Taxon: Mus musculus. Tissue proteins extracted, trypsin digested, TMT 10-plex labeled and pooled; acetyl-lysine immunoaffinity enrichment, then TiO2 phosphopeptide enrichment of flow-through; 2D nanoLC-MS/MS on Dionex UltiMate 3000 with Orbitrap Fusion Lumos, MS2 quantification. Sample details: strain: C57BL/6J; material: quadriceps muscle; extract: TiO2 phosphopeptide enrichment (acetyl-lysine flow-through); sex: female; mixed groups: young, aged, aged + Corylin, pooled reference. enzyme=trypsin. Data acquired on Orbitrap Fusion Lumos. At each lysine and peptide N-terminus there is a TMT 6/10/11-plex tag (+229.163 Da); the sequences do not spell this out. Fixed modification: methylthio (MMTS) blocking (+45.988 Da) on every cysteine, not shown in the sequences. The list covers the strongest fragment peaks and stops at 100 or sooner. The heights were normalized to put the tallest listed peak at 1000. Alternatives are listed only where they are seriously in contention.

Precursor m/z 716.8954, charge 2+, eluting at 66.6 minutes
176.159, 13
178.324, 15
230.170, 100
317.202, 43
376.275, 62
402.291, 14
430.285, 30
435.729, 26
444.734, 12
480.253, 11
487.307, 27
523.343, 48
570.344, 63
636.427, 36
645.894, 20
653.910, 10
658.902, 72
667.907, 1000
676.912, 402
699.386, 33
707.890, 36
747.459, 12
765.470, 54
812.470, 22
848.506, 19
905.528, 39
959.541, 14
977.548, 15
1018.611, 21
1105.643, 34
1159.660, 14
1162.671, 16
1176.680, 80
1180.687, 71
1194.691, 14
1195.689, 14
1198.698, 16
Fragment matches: y1 +K at 376.275, y2 +F at 523.343, y3 +L at 636.427, y4 +E at 765.470, b1 +S at 317.202, b2 +L at 430.285, b3 +G at 487.307, y4-H2O at 747.459, y5-H3PO4 at 848.506, y6-H3PO4 at 905.528, y7-H3PO4 at 1018.611, b4-H3PO4 at 570.344, b5-H3PO4 at 699.386, b6-H3PO4 at 812.470, b7-H3PO4 at 959.541, a2 at 402.291, precursor-H3PO4++ at 667.907, precursor-H2O++ at 707.890, cleaved tag at 230.170
Peptide: SLGT[Phospho]ELFK
Confidence: 0.99
Modified residues: phosphorylation on T4
Precursor error: -1.2 ppm
Intensity explained: 66%
Bonds covered: 7 of 7
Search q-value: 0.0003
Organism: Mus musculus